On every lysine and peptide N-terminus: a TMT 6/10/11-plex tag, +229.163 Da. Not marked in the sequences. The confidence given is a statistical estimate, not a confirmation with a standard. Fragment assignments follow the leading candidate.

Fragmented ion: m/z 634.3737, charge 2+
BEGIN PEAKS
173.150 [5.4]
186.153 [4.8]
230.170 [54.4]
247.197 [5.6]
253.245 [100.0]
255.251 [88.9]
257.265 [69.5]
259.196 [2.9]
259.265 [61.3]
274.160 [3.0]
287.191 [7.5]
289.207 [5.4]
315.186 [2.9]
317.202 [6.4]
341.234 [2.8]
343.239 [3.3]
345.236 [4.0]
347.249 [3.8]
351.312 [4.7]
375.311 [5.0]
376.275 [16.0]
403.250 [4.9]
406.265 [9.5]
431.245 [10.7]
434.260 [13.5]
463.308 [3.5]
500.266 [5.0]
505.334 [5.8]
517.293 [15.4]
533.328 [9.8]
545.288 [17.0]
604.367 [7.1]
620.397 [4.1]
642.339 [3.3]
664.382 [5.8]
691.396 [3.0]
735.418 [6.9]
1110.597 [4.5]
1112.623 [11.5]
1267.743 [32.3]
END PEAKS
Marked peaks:
* 376.275 = y1 +K
* 463.308 = y2 +S
* 664.382 = y4 +SN
* 735.418 = y5 +A
* 287.191 = b1 +G
* 434.260 = b2 +F
* 533.328 = b3 +V
* 604.367 = b4 +A
* 691.396 = b5 +S
* 259.196 = a1
* 406.265 = a2
* 505.334 = a3
* 1267.743 = parent
* 230.170 = tag ion
Assignment: GFVASNSK, probability 90%
Mods: only the fixed ones | Formula: C51[13C]8H96N12[15N]2O16 | Calculated monoisotopic mass: 1266.7338 Da | Precursor mass error: -0.7 ppm | Explained intensity: 28% | Bond coverage: 7 of 7 | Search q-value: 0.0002 | Neutral mass: 1266.733 Da | Order taken from the database: none

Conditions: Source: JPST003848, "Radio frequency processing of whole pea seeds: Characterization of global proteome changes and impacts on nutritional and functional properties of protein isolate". The sample was sourced from Lathyrus oleraceus subsp. oleraceus. Sample details: material: seed protein isolate. Proteolysis was carried out with trypsin. Run on Q Exactive.